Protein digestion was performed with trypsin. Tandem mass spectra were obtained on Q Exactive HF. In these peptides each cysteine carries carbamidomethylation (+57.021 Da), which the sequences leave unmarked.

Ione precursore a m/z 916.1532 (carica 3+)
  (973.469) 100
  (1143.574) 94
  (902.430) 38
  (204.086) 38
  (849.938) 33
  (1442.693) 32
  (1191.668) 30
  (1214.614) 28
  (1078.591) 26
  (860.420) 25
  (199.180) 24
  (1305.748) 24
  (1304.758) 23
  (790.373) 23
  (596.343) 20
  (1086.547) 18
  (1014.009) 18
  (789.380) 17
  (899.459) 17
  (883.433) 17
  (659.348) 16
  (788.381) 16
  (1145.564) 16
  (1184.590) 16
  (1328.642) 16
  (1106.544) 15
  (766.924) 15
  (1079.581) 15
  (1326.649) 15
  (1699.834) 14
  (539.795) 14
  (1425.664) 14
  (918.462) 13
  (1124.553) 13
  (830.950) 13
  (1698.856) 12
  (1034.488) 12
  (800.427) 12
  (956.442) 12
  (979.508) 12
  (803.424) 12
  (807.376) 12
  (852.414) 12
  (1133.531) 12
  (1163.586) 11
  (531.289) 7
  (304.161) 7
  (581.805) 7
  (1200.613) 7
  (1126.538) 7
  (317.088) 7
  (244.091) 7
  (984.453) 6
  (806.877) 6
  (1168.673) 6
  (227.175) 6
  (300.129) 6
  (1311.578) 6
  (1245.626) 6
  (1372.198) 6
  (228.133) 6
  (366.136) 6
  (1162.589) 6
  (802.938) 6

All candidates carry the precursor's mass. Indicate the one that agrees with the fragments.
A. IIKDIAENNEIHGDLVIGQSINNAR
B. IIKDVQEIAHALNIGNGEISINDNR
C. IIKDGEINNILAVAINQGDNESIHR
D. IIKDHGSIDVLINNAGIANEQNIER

D.

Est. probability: 99%
Fragment ions:
304.16,y_2 +ER
531.29,y_4 +NI
659.35,y_5 +Q
788.38,y_6 +E
902.43,y_7 +N
973.47,y_8 +A
1086.55,y_9 +I
1143.57,y_10 +G
1214.61,y_11 +A
1328.64,y_12 +N
1442.69,y_13 +N
227.18,b_2 +II
979.51,b_9
1078.59,b_10 +V
539.80,b_10++
1191.67,b_11 +L
596.34,b_11++
1304.76,b_12 +I
766.92,b_14++ +NN
830.95,b_16++ +AG
956.44,y_8-NH3
1126.54,y_10-NH3
1425.66,y_13-NH3
199.18,a_2
228.13,internal-IN
244.09,internal-NE
300.13,internal-NNA